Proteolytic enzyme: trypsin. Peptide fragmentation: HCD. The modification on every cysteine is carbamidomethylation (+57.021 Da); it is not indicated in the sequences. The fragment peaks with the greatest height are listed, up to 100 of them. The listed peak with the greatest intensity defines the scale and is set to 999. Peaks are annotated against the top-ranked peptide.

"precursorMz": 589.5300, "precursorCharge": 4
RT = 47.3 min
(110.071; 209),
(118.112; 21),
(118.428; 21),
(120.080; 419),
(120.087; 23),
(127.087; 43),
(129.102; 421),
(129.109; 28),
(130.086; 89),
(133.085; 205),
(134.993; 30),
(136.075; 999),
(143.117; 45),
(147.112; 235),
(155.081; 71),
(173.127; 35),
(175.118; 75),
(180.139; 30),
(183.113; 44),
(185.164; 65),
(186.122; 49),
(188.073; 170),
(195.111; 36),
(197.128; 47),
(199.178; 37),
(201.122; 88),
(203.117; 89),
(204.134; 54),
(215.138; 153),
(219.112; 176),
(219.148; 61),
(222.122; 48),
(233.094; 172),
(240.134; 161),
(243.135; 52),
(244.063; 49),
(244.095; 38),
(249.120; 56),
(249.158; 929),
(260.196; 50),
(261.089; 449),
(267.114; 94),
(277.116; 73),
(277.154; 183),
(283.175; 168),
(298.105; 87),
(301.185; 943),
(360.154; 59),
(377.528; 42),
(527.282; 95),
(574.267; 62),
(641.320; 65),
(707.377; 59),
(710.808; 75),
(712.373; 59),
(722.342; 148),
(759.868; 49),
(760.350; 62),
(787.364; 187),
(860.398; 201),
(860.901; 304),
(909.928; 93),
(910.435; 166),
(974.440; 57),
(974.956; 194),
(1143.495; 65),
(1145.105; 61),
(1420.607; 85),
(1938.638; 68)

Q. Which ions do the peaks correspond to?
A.
mz,ion
147.112,y1
204.134,y2
301.185,y3
527.282,y5
222.122,y6+++
722.342,y12++
860.398,y14++
909.928,y15++
974.440,y16++
277.154,b2
129.102,y1-H2O
130.086,y1-NH3
186.122,y2-H2O
283.175,y3-H2O
249.158,a2
127.087,PG-CO internal
155.081,PG internal
233.094,ME-CO internal
249.120,FE-CO internal
261.089,ME internal
277.116,FE internal
360.154,MEV internal
110.071,H immonium
120.080,F immonium
136.075,Y immonium
860.901,y14++ iso1
910.435,y15++ iso1

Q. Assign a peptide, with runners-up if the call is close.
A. LYMEVFEYTRPMMHPEPGK [very likely]

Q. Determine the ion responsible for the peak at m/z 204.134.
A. The identity of the m/z 204.134 peak is y2: the last 2 residues (GK), charge 1+.

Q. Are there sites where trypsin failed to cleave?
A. It has none.